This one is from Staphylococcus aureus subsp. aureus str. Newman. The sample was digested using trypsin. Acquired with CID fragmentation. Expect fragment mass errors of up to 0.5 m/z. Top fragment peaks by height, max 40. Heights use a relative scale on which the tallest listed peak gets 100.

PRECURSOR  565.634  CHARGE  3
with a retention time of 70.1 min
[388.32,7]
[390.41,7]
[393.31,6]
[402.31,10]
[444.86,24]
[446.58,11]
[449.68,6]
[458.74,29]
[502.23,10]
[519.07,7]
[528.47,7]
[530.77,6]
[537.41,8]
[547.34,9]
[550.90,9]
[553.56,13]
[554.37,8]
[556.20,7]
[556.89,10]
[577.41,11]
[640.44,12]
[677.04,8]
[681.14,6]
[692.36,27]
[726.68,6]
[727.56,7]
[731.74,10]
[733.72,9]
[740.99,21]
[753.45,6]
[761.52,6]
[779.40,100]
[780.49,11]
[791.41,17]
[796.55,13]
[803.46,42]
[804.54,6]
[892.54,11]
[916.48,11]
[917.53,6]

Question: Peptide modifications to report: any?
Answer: Negative.

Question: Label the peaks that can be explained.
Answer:
577.41: y5+
692.36: y6+
779.40: y7+
390.41: y7++
892.54: y8+
528.47: y9++
677.04: y12++
740.99: y13++
791.41: y14++
640.44: b6+
803.46: b7+
402.31: b7++
916.48: b8+
458.74: b8++
502.23: b9++
681.14: b12++
393.31: b7-H2O++
550.90: b10-H2O++
780.49: y7+ iso1
804.54: b7+ iso1
917.53: b8+ iso1

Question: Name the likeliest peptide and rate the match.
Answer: LTKPAEYISDELTSK
Conf.: secure, 99%